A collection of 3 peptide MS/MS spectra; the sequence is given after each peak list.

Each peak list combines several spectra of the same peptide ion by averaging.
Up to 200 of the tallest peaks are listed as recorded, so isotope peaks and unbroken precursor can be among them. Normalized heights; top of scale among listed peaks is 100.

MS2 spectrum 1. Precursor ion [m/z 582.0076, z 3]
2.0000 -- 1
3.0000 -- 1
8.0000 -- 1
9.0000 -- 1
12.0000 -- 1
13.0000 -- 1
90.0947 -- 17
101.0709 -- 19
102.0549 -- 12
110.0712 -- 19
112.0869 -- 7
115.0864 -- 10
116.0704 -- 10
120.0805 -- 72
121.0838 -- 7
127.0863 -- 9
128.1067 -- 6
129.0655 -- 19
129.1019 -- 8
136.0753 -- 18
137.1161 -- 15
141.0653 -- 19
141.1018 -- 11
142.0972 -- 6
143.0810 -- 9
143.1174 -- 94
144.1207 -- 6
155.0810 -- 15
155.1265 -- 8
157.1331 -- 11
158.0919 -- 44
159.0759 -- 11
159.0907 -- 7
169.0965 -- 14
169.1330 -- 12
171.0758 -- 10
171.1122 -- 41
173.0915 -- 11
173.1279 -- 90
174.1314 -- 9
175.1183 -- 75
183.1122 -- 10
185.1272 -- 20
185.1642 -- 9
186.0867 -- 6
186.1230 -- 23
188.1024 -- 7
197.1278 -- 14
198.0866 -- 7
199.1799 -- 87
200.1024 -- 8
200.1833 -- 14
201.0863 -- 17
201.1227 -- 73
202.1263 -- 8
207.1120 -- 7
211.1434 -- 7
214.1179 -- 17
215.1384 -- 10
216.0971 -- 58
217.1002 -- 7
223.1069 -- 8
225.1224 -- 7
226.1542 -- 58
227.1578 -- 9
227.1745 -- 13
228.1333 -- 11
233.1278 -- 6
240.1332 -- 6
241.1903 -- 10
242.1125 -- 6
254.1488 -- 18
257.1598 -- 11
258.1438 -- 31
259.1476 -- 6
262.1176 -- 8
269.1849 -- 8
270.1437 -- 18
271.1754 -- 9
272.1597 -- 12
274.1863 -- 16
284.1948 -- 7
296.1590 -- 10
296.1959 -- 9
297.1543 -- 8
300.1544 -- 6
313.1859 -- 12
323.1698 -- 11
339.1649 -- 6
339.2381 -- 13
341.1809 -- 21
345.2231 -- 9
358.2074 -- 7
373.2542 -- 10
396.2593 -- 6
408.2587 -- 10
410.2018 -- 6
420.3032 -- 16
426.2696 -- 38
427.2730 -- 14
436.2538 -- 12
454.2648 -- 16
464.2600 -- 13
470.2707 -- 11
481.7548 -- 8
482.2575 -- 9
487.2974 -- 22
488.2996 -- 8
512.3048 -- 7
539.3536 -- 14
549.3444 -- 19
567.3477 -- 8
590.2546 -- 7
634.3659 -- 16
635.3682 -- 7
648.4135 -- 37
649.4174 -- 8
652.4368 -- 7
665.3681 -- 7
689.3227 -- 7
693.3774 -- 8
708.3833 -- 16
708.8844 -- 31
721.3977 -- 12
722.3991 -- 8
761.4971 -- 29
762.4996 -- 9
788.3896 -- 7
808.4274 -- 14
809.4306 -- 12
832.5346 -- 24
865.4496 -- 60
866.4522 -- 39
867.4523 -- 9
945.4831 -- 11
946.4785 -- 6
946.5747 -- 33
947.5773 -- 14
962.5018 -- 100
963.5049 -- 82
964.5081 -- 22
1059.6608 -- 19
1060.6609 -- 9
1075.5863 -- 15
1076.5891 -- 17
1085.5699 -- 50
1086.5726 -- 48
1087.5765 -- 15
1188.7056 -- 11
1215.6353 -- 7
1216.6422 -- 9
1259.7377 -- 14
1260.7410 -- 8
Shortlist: {"AVTNVAELNALVER[Label:13C(6)15N(4)]VK[Label:13C(6)15N(2)]": "confident, 99%"}
Mods: a heavy SILAC label on R14 and a heavy SILAC label on K16 | Source protein: Bifunctional aldehyde-alcohol dehydrogenase AdhE (adhE, P0A9Q7)
Labelled peaks: 102.0549 is imm E, 137.1161 is y1-18, 143.1174 is a2, 144.1207 is a2 M+1, 155.1265 is y1, 171.1122 is b2, 254.1488 is b3-18, 272.1597 is b3, 408.2587 is y7-17(2+), 420.3032 is y3, 549.3444 is y4, 648.4135 is y5, 649.4174 is y5 M+1, 761.4971 is y6, 762.4996 is y6 M+1, 832.5346 is y7, 946.5747 is y8, 947.5773 is y8 M+1, 1059.6608 is y9, 1060.6609 is y9 M+1, 1188.7056 is y10, 1259.7377 is y11, 1260.7410 is y11 M+1

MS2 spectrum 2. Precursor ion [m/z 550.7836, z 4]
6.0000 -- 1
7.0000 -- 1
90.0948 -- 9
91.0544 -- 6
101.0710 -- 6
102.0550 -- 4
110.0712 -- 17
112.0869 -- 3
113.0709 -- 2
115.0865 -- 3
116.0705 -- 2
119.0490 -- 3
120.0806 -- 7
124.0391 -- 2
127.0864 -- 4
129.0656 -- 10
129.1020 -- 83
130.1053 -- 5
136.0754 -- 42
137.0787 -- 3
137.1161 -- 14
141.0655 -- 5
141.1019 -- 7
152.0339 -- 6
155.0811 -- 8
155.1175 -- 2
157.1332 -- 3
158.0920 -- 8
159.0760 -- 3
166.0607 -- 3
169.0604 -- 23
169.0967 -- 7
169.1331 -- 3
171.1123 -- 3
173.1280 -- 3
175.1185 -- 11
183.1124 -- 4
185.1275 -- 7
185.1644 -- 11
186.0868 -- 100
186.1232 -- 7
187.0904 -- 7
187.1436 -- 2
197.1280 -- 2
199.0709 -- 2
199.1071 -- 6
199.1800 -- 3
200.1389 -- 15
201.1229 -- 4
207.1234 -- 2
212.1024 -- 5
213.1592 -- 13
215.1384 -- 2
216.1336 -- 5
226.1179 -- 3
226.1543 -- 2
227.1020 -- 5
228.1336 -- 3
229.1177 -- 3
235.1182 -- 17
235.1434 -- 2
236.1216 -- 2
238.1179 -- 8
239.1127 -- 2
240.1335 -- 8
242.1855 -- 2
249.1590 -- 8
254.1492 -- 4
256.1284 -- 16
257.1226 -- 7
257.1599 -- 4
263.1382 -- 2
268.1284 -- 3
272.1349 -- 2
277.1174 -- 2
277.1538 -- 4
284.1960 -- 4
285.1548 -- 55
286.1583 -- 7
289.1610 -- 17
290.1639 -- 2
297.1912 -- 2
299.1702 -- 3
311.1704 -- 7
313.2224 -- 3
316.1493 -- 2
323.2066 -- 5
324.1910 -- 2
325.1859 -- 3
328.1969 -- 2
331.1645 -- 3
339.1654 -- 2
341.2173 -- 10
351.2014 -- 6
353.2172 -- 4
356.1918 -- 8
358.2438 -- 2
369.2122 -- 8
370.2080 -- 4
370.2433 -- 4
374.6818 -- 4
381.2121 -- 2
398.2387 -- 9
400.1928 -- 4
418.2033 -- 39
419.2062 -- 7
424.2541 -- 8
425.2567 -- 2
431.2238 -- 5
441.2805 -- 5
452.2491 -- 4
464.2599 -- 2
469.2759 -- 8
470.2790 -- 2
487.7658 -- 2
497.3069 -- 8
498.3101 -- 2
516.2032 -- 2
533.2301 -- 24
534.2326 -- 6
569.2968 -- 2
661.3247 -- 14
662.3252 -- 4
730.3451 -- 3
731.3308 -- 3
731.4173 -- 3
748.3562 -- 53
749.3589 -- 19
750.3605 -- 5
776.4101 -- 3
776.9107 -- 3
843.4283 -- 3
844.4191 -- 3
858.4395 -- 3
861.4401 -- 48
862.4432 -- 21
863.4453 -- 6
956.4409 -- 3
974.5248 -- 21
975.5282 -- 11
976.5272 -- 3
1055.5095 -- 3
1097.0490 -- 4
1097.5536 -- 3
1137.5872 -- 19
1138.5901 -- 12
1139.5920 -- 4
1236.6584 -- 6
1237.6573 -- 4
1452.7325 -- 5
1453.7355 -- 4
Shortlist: {"PHTK[Label:13C(6)15N(2)]FESEVYILSKDEGGR": "confident, 99%"}
Mods: a heavy SILAC label on K4
Labelled peaks: 102.0550 is imm E, 110.0712 is imm H, 112.0869 is imm R-17, 120.0806 is imm F, 136.0754 is imm Y, 137.0787 is imm Y M+1, 175.1185 is y1, 235.1182 is b2, 236.1216 is b2 M+1, 272.1349 is y3-17, 289.1610 is y3, 290.1639 is y3 M+1, 316.1493 is int(SEV), 331.1645 is y6(2+), 374.6818 is y7(2+), 400.1928 is y4-18, 418.2033 is y4, 419.2062 is y4 M+1, 431.2238 is y8(2+), 487.7658 is y9(2+), 516.2032 is y5-17, 533.2301 is y5, 534.2326 is y5 M+1, 569.2968 is y10(2+), 661.3247 is y6, 662.3252 is y6 M+1, 730.3451 is y7-18, 731.3308 is y7-17, 748.3562 is y7, 749.3589 is y7 M+1, 750.3605 is y7 M+2, 843.4283 is y8-18, 844.4191 is y8-17, 861.4401 is y8, 862.4432 is y8 M+1, 863.4453 is y8 M+2, 974.5248 is y9, 975.5282 is y9 M+1, 976.5272 is y9 M+2, 1137.5872 is y10, 1138.5901 is y10 M+1, 1139.5920 is y10 M+2, 1236.6584 is y11, 1237.6573 is y11 M+1

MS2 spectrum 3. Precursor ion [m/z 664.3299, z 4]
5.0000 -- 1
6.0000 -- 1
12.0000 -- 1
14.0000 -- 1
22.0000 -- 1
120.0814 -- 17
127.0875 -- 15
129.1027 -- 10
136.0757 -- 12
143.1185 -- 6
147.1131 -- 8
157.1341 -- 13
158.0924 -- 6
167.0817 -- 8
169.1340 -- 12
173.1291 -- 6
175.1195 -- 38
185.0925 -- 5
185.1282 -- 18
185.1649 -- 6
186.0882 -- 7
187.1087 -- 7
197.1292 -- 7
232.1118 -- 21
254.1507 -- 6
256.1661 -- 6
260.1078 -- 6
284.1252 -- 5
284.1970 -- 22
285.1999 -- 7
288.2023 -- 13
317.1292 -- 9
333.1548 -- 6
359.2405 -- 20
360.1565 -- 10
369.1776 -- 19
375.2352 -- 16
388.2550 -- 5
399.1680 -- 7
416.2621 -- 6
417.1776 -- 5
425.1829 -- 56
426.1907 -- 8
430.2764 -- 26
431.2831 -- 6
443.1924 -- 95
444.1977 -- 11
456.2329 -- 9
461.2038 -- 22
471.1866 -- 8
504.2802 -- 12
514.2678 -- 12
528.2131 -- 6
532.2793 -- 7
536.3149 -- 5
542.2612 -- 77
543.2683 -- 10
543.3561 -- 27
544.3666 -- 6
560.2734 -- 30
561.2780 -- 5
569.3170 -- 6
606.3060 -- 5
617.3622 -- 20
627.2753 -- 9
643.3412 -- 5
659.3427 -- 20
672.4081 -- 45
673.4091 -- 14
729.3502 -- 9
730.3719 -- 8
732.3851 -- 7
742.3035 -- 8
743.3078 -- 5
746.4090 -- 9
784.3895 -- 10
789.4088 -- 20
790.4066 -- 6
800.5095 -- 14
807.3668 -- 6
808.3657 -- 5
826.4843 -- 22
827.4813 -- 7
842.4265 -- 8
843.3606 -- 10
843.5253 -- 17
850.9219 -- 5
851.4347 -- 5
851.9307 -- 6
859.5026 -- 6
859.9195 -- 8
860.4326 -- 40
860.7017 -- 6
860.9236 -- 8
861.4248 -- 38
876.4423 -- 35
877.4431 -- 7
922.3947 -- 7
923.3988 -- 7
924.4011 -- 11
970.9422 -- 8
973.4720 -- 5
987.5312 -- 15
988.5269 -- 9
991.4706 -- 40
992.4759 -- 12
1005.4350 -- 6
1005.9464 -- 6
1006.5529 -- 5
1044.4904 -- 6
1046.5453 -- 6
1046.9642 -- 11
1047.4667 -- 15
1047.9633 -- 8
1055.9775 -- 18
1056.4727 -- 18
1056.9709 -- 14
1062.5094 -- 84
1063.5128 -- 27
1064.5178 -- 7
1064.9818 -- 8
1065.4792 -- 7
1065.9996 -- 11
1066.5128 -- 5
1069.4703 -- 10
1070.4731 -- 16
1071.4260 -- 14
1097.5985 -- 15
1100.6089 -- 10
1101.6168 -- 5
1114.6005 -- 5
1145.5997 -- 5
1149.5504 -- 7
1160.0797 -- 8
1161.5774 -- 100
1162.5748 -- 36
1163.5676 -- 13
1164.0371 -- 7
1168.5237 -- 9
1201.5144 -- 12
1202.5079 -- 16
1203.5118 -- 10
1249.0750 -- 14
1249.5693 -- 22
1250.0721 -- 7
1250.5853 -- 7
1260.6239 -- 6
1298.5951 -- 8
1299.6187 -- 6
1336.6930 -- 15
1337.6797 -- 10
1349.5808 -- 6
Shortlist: {"M[Oxidation]NELDGIKQFTTVVADSGDIESIR": "confident, 99%"}
Mods: oxidation on M1 | Source protein: Transaldolase A (talA, P0A867)
Labelled peaks: 120.0814 is imm F, 158.0924 is y1-17, 175.1195 is y1, 288.2023 is y2, 375.2352 is y3, 504.2802 is y4, 617.3622 is y5, 732.3851 is y6, 789.4088 is y7, 790.4066 is y7 M+1, 860.4326 is y16-18(2+), 860.9236 is y16-17(2+), 876.4423 is y8, 877.4431 is y8 M+1, 973.4720 is y9-18, 991.4706 is y9, 992.4759 is y9 M+1, 1044.4904 is y10-18, 1062.5094 is y10, 1063.5128 is y10 M+1, 1064.5178 is y10 M+2, 1161.5774 is y11, 1162.5748 is y11 M+1, 1163.5676 is y11 M+2

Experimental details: Origin (species): Escherichia coli. Frag. method: HCD.